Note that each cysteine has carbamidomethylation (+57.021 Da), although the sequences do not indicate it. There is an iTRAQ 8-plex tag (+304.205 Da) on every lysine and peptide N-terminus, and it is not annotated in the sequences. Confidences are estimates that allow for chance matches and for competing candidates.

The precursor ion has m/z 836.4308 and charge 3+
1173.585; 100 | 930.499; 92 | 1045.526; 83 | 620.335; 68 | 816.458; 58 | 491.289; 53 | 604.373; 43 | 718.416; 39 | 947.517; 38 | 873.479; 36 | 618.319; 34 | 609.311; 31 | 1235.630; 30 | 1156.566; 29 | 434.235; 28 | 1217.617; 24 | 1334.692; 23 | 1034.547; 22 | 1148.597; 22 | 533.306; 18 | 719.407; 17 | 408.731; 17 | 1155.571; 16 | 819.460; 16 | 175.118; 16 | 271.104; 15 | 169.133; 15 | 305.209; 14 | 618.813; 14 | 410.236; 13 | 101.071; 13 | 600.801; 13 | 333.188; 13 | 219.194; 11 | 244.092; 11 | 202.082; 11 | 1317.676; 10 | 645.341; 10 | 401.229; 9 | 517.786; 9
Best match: WLNTQSNSVQDGGPVSVTASR (prob. 0.99)
PTMs: only the fixed ones
Share of listed intensity explained: 83%
Cleavages seen: 19 of 20
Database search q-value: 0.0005
Protein match: SET domain-containing protein (PTTT1_LOCUS2480, A0A8J9RY90)
Residues: 266-286
Measured neutral mass: 2506.271 Da
Residues the ladder does not order: A19-S20
Fragment ions:
1173.585; 100 [y12] | 930.499; 92 [y10] | 1045.526; 83 [y11] | 620.335; 68 [y6] | 816.458; 58 [y8] | 491.289; 53 [b1] | 604.373; 43 [b2] | 718.416; 39 [b3] | 947.517; 38 [b5] | 873.479; 36 [y9] | 618.319; 34 [?] | 609.311; 31 [?] | 1235.630; 30 [b8] | 1156.566; 29 [y12-NH3] | 434.235; 28 [y4] | 1217.617; 24 [b8-H2O] | 1334.692; 23 [b9] | 1034.547; 22 [b6] | 1148.597; 22 [b7] | 533.306; 18 [y5] | 719.407; 17 [y7] | 408.731; 17 [y8 2+] | 1155.571; 16 [y12-H2O] | 819.460; 16 [b4] | 175.118; 16 [y1] | 271.104; 15 [?] | 169.133; 15 [?] | 305.209; 14 [?] | 618.813; 14 [?] | 410.236; 13 [?] | 101.071; 13 [Q immonium] | 600.801; 13 [?] | 333.188; 13 [y3] | 219.194; 11 [?] | 244.092; 11 [QD internal] | 202.082; 11 [SN internal] | 1317.676; 10 [b9-NH3] | 645.341; 10 [?] | 401.229; 9 [?] | 517.786; 9 [?]

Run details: In terms of species, the sample is from Phaeodactylum tricornutum. Conditions of this sample: material: cells. Proteins were proteolysed with trypsin. Measurements were performed with LTQ Orbitrap Velos as the instrument.